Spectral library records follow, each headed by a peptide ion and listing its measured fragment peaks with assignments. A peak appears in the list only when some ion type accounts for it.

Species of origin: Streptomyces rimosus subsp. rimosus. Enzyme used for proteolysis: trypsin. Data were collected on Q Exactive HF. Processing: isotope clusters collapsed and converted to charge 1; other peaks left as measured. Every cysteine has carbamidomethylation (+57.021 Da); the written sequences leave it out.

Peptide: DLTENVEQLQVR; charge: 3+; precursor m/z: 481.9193
101.072 23 [immonium Q]
102.056 48 [immonium E]
158.093 18 [y1-NH3]
175.120 89 [y1]
201.124 100 [a2]
229.119 23 [b2]
274.189 17 [y2]
345.141 14 [int. TEN]
402.248 34 [y3]
515.332 39 [y4]
626.370 17 [y5-NH3]
643.392 64 [y5]
754.417 10 [y6-H2O]
772.435 36 [y6]
Match confidence: high

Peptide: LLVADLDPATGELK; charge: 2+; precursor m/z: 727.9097
129.103 14 [y1-H2O]
143.118 11 [int. VA-CO]
147.113 11 [y1]
169.098 6 [int. PA]
171.113 18 [int. VA]
185.166 7 [int. LV-CO]
199.181 70 [a2]
201.124 10 [int. DL-CO]
213.161 6 [int. LV]
215.139 5 [int. EL-CO]
227.176 83 [b2]
229.118 5 [int. DL]
243.134 5 [int. EL]
284.198 5 [int. LVA]
286.140 14 [int. VAD]
300.155 5 [int. ADL]
326.244 14 [b3]
344.147 7 [int. DLD]
446.262 9 [y4]
456.209 8 [int. PATGE]
547.310 14 [y5]
569.295 5 [int. PATGEL]
715.400 100 [y7]
830.429 21 [y8]
943.515 17 [y9]
1058.539 27 [y10]
1129.577 46 [y11]
1228.648 23 [y12]
Match confidence: high